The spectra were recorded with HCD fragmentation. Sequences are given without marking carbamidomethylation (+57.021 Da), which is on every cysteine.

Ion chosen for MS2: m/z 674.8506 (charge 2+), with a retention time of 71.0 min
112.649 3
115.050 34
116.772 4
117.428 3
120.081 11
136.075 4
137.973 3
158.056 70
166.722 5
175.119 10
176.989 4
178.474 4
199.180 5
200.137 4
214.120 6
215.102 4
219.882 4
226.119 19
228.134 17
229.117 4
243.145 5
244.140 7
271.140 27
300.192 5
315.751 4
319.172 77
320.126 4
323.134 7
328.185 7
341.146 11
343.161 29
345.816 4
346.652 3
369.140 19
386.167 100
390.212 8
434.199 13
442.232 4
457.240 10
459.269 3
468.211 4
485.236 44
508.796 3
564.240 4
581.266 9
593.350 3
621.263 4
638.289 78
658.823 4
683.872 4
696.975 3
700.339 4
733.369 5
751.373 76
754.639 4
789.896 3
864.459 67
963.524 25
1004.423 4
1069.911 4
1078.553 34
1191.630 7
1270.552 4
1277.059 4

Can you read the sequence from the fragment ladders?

For precursor m/z 674.8506 and charge 2+: neutral mass 1347.687 Da.

The y ladder begins at 19.018 (water plus a proton) and is read from the C-terminus:
y1 175.119: +156.101 = R
y3 319.172: +144.053 = tentatively G + S, order unknown
y4 434.199: +115.027 = D
y5 581.266: +147.067 = F
y6 638.289: +57.023 = G
y7 751.373: +113.084 = L/I
y8 864.459: +113.086 = L/I
y9 963.524: +99.065 = V
y10 1078.553: +115.029 = D
y11 1191.630: +113.077 = L/I
Remaining mass between the last y ion and MH+: 157.06 = N with the terminal +43.01

b ladder (N-terminus first), start = proton (1.007):
b1 158.056: +157.049 = N with the terminal +43.01
b2 271.140: +113.084 = L/I
b3 386.167: +115.027 = D
b4 485.236: +99.069 = V

Putting the steps together: (carb)-NLDVLLGFD(144.053 Da)R. This is not a full sequence. Leu and Ile weigh the same, so both are written L.

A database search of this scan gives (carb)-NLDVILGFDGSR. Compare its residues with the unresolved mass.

Gap 144.053 -> GS (144.053)
Whole peptide: calculated 1347.678 Da, measured 1347.687.

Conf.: secure
Annotation: 386.167: b3; 638.289: y6; 319.172: y3; 751.373: y7; 158.056: b1; 864.459: y8; 485.236: b4; 1078.553: y10; 271.140: b2; 963.524: y9; 369.140: b3-NH3; 434.199: y4; 120.081: imm. F; 457.240: a4; 175.119: y1; 581.266: y5; 244.140: y2-H2O; 1191.630: y11; 328.185: int LDV; 733.369: y7-H2O; 243.145: a2; 621.263: y6-NH3; 215.102: int DV; 564.240: y5-NH3; 468.211: b4-NH3; 320.126: int GFD; 229.117: int LD